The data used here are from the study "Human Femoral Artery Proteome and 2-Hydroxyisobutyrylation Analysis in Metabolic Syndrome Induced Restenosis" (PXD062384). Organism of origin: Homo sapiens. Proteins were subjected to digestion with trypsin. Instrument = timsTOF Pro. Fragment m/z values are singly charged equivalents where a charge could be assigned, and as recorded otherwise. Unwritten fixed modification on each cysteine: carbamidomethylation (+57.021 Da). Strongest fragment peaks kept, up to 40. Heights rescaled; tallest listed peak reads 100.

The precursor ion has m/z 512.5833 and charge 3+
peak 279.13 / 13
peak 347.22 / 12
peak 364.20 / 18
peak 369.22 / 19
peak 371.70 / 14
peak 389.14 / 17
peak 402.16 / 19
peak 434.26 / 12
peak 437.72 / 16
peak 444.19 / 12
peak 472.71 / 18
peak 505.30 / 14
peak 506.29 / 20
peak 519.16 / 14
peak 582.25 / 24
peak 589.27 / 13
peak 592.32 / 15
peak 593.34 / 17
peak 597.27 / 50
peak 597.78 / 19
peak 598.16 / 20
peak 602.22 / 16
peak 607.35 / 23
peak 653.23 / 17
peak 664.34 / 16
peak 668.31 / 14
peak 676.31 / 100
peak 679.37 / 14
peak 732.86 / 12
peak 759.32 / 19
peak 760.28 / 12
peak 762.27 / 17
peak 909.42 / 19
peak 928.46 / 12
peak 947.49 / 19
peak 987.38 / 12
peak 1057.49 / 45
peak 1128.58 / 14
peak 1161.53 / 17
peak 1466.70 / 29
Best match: AISAHFDDSSASSLK
Probability correct: 99%
Chemical formula: C65H102N18O25 | Matched intensity: 32% | Bonds covered: 8 of 14 | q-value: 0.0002 | Source protein: Core histone macro-H2A.2 (MACROH2A2, Q9P0M6) | Taxon: Homo sapiens | Precursor neutral mass: 1534.728 Da
What each peak is:
peak 279.13 / 13 (unknown)
peak 347.22 / 12 (unknown)
peak 364.20 / 18 (unknown)
peak 369.22 / 19 (unknown)
peak 371.70 / 14 (unknown)
peak 389.14 / 17 (unknown)
peak 402.16 / 19 (unknown)
peak 434.26 / 12 (y4)
peak 437.72 / 16 (unknown)
peak 444.19 / 12 (unknown)
peak 472.71 / 18 (b9^2)
peak 505.30 / 14 (y5)
peak 506.29 / 20 (unknown)
peak 519.16 / 14 (unknown)
peak 582.25 / 24 (unknown)
peak 589.27 / 13 (unknown)
peak 592.32 / 15 (y6)
peak 593.34 / 17 (unknown)
peak 597.27 / 50 (y11^2)
peak 597.78 / 19 (unknown)
peak 598.16 / 20 (unknown)
peak 602.22 / 16 (unknown)
peak 607.35 / 23 (unknown)
peak 653.23 / 17 (unknown)
peak 664.34 / 16 (unknown)
peak 668.31 / 14 (unknown)
peak 676.31 / 100 (y13^2)
peak 679.37 / 14 (y7)
peak 732.86 / 12 (y14^2)
peak 759.32 / 19 (unknown)
peak 760.28 / 12 (unknown)
peak 762.27 / 17 (unknown)
peak 909.42 / 19 (y9)
peak 928.46 / 12 (unknown)
peak 947.49 / 19 (unknown)
peak 987.38 / 12 (unknown)
peak 1057.49 / 45 (unknown)
peak 1128.58 / 14 (unknown)
peak 1161.53 / 17 (unknown)
peak 1466.70 / 29 (unknown)